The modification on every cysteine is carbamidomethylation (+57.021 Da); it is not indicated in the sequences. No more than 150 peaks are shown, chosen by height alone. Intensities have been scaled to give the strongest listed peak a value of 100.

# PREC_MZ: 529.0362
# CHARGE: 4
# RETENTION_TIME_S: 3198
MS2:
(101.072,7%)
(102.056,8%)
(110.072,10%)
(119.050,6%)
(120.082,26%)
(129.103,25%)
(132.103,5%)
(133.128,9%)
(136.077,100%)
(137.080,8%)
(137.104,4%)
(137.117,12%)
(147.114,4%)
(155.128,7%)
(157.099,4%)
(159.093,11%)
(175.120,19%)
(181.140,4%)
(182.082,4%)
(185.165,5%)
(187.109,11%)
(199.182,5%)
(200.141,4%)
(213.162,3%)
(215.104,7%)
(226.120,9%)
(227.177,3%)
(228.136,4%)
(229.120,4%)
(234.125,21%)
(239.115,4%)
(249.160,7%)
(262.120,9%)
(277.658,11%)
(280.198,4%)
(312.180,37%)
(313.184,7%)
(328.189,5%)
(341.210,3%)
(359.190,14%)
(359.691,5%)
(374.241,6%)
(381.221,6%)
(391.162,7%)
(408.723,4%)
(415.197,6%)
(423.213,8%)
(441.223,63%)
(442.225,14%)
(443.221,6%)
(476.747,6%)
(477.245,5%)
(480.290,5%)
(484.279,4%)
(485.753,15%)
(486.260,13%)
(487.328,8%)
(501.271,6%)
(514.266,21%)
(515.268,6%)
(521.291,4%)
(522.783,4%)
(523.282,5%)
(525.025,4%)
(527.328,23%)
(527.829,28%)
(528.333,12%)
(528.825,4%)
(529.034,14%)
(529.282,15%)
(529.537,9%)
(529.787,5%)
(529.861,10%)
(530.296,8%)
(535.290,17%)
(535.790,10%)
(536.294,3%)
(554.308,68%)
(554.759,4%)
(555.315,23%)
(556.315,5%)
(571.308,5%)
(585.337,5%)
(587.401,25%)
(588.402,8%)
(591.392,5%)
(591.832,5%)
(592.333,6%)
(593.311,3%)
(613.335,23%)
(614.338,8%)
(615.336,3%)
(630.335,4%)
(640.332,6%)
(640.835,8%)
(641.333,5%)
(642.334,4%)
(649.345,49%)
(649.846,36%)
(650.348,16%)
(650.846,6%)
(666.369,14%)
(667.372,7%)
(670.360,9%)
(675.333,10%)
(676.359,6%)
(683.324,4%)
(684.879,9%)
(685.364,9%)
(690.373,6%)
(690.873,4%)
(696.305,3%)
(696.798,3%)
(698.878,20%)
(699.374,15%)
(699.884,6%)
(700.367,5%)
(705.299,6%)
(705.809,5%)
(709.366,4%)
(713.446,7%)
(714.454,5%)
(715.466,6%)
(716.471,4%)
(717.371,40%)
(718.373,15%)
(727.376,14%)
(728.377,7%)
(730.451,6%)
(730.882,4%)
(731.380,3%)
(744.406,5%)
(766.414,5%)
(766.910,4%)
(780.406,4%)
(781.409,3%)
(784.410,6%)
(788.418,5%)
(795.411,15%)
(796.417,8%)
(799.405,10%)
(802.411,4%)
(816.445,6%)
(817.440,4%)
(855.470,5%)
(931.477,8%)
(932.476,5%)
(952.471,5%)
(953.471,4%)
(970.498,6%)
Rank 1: EREVVNKDVLDVYIEHR
Confidence: 0.99
Formula: C92H149N27O30
Monoisotopic mass: 2112.0964 Da
Matched intensity: 61%
Bond coverage: 14 of 16
Protein match: DNA replication licensing factor MCM7 (MCM7, P33993)
Location: 90-106
Protein's organism: Homo sapiens
Observed mass: 2112.116 Da
Residues whose order the peaks leave open: E1-E3
Fragment assignments: y1 (175.120) | y2 (312.180) | y3 (441.223) | y4 (554.308) | y4++ (277.658) | y5 (717.371) | y5++ (359.190) | y6 (816.445) | y6++ (408.723) | y7 (931.477) | y8++ (522.783) | b3 (415.197) | b4 (514.266) | b5 (613.335) | b6 (727.376) | b7 (855.470) | b8 (970.498) | b8++ (485.753) | b9++ (535.290) | b10++ (591.832) | b11++ (649.345) | b12++ (698.878) | b13++ (780.406) | y3-H2O (423.213) | y4-H2O (536.294) | y6-NH3 (799.405) | y11-H2O++ (684.879) | y11-NH3++ (685.364) | b6-H2O (709.366) | b8-H2O++ (476.747) | b11-H2O++ (640.332) | b11-NH3++ (640.835) | b12-NH3++ (690.373) | a1 (102.056) | a5 (585.337) | p++++ (529.034) | int VL-CO (185.165) | int DV-CO (187.109) | int VL (213.162) | int DV (215.104) | int EV (229.120) | int EVV (328.189) | imm. H (110.072) | imm. Y (136.077) | imm. Y isotope (137.080) | y2 isotope (313.184) | y5++ isotope (359.691) | y3 isotope (442.225) | b8-H2O++ isotope (477.245) | b4 isotope (515.268) | y8++ isotope (523.282) | p++++ isotope (529.282) | p++++ 2nd isotope (529.537) | p++++ 3rd isotope (529.787) | b9++ isotope (535.790) | y4 isotope (555.315) | y4 2nd isotope (556.315) | b10++ isotope (592.333) | b5 isotope (614.338) | b5 2nd isotope (615.336) | b11-NH3++ isotope (641.333) | b11++ isotope (649.846) | b11++ 2nd isotope (650.348) | b11++ 3rd isotope (650.846) | b12-NH3++ isotope (690.873) | b12++ isotope (699.374) | y5 isotope (718.373) | b6 isotope (728.377) | y7 isotope (932.476)

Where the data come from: The biological material was derived from Homo sapiens. The sample: extract: whole proteome; method: triplex SILAC (light/medium/heavy), basic reversed-phase fractionation, Q Exactive; silac mix: light DMSO, medium lenalidomide 1 uM, heavy lenalidomide 10 uM; fraction: 22. Enzyme used for proteolysis: trypsin. Fragmentation used: HCD.